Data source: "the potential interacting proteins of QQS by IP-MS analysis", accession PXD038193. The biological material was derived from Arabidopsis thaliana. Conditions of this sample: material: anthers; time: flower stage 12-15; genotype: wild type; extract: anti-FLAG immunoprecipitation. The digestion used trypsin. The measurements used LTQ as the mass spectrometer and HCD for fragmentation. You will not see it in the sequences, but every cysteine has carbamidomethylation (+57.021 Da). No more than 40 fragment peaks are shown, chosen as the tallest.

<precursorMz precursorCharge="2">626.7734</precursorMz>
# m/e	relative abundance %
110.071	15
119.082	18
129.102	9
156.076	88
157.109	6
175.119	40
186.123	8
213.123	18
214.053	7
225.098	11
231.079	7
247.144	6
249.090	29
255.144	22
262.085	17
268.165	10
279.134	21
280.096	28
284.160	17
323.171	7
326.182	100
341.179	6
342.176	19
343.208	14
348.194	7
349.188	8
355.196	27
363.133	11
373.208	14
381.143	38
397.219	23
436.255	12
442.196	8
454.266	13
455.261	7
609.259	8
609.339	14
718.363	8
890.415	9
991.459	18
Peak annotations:
* 175.119 = y1 +R
* 718.363 = y7
* 890.415 = y9 +GD
* 991.459 = y10 +T
* 262.085 = b2 +TC
* 363.133 = b3 +T
* 157.109 = y1-18
Sequence: TCTGDGNAMVAR
Certainty: 0.75